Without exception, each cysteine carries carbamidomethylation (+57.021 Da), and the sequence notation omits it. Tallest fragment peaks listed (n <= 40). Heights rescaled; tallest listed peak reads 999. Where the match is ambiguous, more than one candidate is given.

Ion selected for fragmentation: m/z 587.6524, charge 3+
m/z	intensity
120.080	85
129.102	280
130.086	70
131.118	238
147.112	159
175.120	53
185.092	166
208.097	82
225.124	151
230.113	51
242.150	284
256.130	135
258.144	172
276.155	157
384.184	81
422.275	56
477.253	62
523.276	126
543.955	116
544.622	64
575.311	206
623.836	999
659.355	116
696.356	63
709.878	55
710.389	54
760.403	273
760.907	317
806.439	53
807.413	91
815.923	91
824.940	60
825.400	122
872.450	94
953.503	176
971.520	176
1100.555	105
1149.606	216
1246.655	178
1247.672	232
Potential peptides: {"IQTTAPPVKESSFVEK": "confident"}
Modified residues: none | Matched intensity: 66% | Protein: NADPH--cytochrome P450 reductase (Por, P37040) | Protein positions: 57-72 | Protein's organism: Mus musculus | Observed mass: 1759.935 Da | Order not fixed by the main ion series: I1-Q2, P7-V8, S11-V14
Labelled peaks: 147.112 [y1], 276.155 [y2], 696.356 [y6], 825.400 [y7], 477.253 [y8++], 1149.606 [y10], 575.311 [y10++], 1246.655 [y11], 623.836 [y11++], 659.355 [y12++], 709.878 [y13++], 760.403 [y14++], 242.150 [b2], 129.102 [y1-H2O], 130.086 [y1-NH3], 258.144 [y2-H2O], 815.923 [y15-NH3++], 225.124 [b2-NH3], 230.113 [int(QT)], 422.275 [int(PPVK)], 120.080 [immonium F], 760.907 [y14++ 13C]

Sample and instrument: This sample is of Mus musculus origin. The sample: strain: CD-1 IGS. Digestion of the proteins employed trypsin. MS/MS acquired on Orbitrap Fusion.